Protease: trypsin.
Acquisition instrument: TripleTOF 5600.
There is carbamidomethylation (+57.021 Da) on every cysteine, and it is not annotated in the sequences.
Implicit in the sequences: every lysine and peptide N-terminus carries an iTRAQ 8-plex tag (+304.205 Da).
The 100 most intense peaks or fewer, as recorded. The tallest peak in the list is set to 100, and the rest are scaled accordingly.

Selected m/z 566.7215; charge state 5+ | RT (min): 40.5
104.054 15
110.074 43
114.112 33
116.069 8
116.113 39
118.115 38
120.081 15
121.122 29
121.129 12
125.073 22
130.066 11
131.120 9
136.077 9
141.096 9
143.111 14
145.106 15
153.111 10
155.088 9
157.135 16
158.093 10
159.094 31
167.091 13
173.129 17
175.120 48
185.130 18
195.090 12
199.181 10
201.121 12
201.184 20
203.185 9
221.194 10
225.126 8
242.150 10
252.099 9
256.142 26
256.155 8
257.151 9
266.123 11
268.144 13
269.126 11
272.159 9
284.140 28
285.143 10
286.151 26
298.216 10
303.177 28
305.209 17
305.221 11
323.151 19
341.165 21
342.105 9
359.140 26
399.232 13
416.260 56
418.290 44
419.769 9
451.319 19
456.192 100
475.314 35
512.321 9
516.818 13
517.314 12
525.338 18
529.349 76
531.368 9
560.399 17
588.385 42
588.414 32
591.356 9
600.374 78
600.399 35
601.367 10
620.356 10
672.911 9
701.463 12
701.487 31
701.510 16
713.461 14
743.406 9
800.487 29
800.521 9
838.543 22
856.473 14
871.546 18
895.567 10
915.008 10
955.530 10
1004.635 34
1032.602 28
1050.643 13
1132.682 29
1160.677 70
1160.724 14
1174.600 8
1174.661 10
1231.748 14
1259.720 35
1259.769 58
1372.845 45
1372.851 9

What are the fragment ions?
y1 = 175.120 | y2 = 303.177 | y3 = 416.260 | y4 = 529.349 | y5 = 600.374 | y6 = 713.461 | y7 = 800.487 | y8 = 871.546 | y11 = 1174.600 | b1 = 418.290 | b2 = 475.314 | b3 = 588.414 | b4 = 701.487 | b5 = 838.543 | b5++ = 419.769 | b6 = 895.567 | b7++ = 516.818 | b8 = 1160.677 | b9 = 1259.769 | b10 = 1372.845 | y1-NH3 = 158.093 | y2-NH3 = 286.151 | y3-NH3 = 399.232 | y4-NH3 = 512.321 | a3 = 560.399 | a8 = 1132.682 | a9 = 1231.748 | int. LA-CO = 157.135 | int. LA = 185.130 | int. LQ = 242.150 | int. PW-CO = 256.142 | int. HQ = 266.123 | int. ASL = 272.159 | int. PW = 284.140 | Imm-M = 104.054 | Imm-H = 110.074 | Imm-W = 159.094 | reporter ion = 114.112 | reporter ion = 116.113 | reporter ion = 118.115 | reporter ion = 121.122 | int. PW 13C = 285.143

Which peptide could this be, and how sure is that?
IGLIHGHQVIPWGDMASLALLQR (confidence 0.99)

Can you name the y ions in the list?
y1, y2, y3, y4, y5, y6, y7, y8 and y11.